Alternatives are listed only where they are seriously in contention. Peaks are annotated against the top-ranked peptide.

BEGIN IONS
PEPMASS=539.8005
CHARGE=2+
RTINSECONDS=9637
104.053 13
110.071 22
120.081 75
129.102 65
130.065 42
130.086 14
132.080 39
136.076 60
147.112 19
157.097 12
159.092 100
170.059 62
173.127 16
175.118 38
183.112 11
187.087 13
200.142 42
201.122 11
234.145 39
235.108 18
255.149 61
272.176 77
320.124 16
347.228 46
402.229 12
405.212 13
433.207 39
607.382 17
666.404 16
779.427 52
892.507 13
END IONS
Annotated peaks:
147.112 → y1+
234.145 → y2+
347.228 → y3+
607.382 → y5+
779.427 → y7+
892.507 → y8+
129.102 → y1-H2O+
130.086 → y1-NH3+
272.176 → a2+
173.127 → internal LS-CO
183.112 → internal LS-H2O
201.122 → internal LS
320.124 → internal GDF
433.207 → internal LGDF
120.081 → F immonium
159.092 → W immonium
Possible sequences:
1. WLGDFILSK (almost certain, 99%)
PTMs: none | Molecular formula: C53H79N11O13 | Precursor error: +0.5 ppm | Explained intensity: 57%

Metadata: The enzyme used for digestion was trypsin. The instrument in this experiment was Q Exactive.